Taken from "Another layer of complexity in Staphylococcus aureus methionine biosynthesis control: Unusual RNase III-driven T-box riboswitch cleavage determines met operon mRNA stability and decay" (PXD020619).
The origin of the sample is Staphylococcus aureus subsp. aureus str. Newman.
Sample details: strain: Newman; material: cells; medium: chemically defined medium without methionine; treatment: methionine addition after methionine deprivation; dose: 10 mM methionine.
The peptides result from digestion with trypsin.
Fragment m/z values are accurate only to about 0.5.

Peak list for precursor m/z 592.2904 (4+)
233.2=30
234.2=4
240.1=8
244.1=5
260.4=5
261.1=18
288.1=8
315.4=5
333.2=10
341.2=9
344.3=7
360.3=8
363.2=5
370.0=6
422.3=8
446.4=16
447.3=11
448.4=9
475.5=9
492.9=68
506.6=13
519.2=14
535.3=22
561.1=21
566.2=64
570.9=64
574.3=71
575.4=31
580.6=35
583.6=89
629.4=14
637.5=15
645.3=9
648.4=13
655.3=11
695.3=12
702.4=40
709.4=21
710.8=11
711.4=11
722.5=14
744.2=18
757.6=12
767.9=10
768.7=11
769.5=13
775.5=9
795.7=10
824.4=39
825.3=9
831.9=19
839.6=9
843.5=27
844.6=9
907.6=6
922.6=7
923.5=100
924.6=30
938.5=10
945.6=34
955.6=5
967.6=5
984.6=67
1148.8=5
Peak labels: -
Call: no peptide assigned
Measured neutral mass: 2365.132 Da